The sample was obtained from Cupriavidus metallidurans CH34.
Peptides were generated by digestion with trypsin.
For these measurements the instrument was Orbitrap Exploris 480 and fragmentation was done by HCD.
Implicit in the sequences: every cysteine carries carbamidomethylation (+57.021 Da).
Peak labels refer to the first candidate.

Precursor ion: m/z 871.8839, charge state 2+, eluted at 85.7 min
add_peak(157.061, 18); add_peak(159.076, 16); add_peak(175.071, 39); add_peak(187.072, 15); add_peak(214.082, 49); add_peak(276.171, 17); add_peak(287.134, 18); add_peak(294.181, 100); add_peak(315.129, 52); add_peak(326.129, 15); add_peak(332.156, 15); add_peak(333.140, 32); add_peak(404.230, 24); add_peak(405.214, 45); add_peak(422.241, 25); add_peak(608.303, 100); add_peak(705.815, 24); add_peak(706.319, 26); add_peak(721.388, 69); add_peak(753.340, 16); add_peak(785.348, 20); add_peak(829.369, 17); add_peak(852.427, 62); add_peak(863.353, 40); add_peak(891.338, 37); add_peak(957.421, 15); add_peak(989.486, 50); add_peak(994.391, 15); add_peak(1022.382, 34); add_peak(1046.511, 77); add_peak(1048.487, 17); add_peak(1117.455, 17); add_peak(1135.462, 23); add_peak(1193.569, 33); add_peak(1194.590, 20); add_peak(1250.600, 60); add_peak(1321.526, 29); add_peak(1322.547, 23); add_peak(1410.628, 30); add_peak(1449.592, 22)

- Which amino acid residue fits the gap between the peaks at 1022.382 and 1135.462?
  Gap: 113.080 | Match: leucine or isoleucine (L/I) | Residue mass: 113.084

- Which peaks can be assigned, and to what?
  608.303 y(5) | 294.181 y(2) | 1046.511 y(9) | 721.388 y(6) | 852.427 y(7) | 1250.600 y(11) | 315.129 b(4)-H2O | 989.486 y(8) | 214.082 b(3)-H2O | 405.214 y(3)-NH3 | 175.071 b(2) | 891.338 b(9) | 1022.382 b(10) | 1193.569 y(10) | 333.140 b(4) | 1410.628 y(12) | 1321.526 b(13) | 706.319 y(12)++ M+1 | 422.241 y(3) | 404.230 y(3)-H2O | 705.815 y(12)++ | 1135.462 b(11) | 1449.592 b(14) | 157.061 b(2)-H2O | 1117.455 b(11)-H2O | 276.171 y(2)-H2O | 159.076 int(GT) | 326.129 int(GHM) | 187.072 int(GE) | 994.391 a(10)

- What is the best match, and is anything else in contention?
  SSGTCGFGHMLGEQFK
Probability correct: 99%

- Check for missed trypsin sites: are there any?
  None were missed.

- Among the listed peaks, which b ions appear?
  b2, b4, b9, b10, b11, b13 and b14.

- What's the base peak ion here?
  Identity of m/z 608.303: y(5) - the last 5 residues (GEQFK), charge 1+.

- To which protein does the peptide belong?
  Extra-cytoplasmic Solute Receptor protein (bug, Q1LR19), residues 159 to 174.